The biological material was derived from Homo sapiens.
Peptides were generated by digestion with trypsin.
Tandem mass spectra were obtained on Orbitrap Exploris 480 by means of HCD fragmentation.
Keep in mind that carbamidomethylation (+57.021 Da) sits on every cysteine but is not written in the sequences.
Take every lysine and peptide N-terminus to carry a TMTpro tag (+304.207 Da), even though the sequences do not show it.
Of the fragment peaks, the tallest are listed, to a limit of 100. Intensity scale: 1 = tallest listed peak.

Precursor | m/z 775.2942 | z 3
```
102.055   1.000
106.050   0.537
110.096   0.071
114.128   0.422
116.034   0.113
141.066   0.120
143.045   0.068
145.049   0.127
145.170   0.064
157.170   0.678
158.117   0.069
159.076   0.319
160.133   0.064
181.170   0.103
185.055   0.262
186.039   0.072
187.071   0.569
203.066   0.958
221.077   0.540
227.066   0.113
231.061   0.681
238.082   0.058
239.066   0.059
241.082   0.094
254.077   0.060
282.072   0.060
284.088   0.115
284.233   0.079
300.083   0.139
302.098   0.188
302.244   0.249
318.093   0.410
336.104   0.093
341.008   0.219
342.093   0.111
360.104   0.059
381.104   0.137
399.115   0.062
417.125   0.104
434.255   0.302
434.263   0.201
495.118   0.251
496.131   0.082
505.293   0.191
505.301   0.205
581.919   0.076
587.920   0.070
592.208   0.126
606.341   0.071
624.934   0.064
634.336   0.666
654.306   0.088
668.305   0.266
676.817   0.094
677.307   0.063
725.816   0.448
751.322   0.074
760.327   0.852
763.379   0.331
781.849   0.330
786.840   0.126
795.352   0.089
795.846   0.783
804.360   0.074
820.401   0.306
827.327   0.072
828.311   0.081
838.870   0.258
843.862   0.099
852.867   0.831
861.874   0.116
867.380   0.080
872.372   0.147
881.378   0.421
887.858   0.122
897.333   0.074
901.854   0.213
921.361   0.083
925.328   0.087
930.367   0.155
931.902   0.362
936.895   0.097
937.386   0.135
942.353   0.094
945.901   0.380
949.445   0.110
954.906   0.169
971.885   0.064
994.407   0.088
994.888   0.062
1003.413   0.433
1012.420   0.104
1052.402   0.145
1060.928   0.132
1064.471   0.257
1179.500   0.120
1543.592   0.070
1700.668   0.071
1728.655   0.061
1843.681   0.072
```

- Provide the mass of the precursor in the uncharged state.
  2322.861 Da, obtained as 3 × (m/z − 1.00728).

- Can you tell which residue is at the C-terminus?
  Serine (S)

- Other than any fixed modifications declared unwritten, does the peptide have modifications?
  Yes, it carries phosphorylation on S11.

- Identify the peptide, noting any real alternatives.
  EAEEGEDDRDS(+79.97)ANGEDDS
Reliability: firm, 99%

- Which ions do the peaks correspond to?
  102.06 [Imm-E], 203.07 [y2-18], 760.33 [b11-98(2+)], 852.87 [b13-98(2+)], 795.85 [b12-98(2+)], 231.06 [internal DD], 634.34 [b3], 187.07 [internal EG], 221.08 [y2], 106.05 [y1], 725.82 [b10(2+)], 1003.41 [b16-98(2+)], 881.38 [b14-98(2+)], 318.09 [y3-18], 945.90 [b15-98(2+)], 763.38 [b4], 159.08 [internal EG-28], 820.40 [b5], 434.26 [b1], 668.31 [b9(2+)], 1064.47 [b7], 901.85 [b13(2+)], 505.29 [b2], 302.10 [internal GED], 930.37 [b14(2+)], 1052.40 [b16(2+)], 1060.93 [b17-98(2+)], 1179.50 [b8], 284.09 [internal GED-18], 342.09 [internal EDD-18], 949.45 [b6], 417.13 [internal GEDD], 336.10 [y3], 921.36 [b14-18(2+)], 606.34 [a3], 994.89 [b15(2+)], 360.10 [internal EDD]

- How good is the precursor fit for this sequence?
  The expected m/z is 775.2929, making the error +1.6 ppm.

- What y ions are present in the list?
  y1, y2 and y3.